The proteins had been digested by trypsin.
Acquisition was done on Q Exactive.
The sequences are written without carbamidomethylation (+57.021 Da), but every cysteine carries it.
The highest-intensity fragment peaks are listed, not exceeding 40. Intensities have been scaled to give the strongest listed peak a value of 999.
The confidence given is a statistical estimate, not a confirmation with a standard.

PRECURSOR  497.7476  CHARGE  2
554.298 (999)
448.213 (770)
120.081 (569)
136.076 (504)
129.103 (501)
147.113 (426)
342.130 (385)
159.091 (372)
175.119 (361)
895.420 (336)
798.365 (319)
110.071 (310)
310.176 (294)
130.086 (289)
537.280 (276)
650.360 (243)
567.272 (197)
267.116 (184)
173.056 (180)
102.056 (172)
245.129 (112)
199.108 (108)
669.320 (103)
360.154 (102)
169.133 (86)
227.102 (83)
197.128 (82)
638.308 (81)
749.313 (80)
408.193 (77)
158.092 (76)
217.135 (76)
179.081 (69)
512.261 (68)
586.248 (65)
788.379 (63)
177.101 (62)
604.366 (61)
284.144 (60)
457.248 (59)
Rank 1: VPEDPFYK [0.99]
PTMs: none
Monoisotopic mass: 993.4807 Da
Mass error: -0.1 ppm
Explained intensity: 71%
Backbone bonds with an ion: 7 of 7
Neutral mass: 993.481 Da
Residues the ladder does not order: none
Matched peaks:
554.298 (999) "y4"
448.213 (770) "y7 2+"
120.081 (569) "imm(F)"
136.076 (504) "imm(Y)"
129.103 (501) "y1-H2O"
147.113 (426) "y1"
342.130 (385) "internal PED"
159.091 (372) "n/a"
175.119 (361) "n/a"
895.420 (336) "y7"
798.365 (319) "y6"
110.071 (310) "n/a"
310.176 (294) "y2"
130.086 (289) "y1-NH3"
537.280 (276) "n/a"
650.360 (243) "n/a"
567.272 (197) "n/a"
267.116 (184) "n/a"
173.056 (180) "n/a"
102.056 (172) "imm(E)"
245.129 (112) "internal PF"
199.108 (108) "internal PE-CO"
669.320 (103) "y5"
360.154 (102) "internal DPF"
169.133 (86) "a2"
227.102 (83) "internal PE"
197.128 (82) "b2"
638.308 (81) "n/a"
749.313 (80) "internal PEDPFY"
408.193 (77) "internal PFY"
158.092 (76) "n/a"
217.135 (76) "internal PF-CO"
179.081 (69) "n/a"
512.261 (68) "n/a"
586.248 (65) "internal PEDPF"
788.379 (63) "n/a"
177.101 (62) "n/a"
604.366 (61) "n/a"
284.144 (60) "n/a"
457.248 (59) "y3"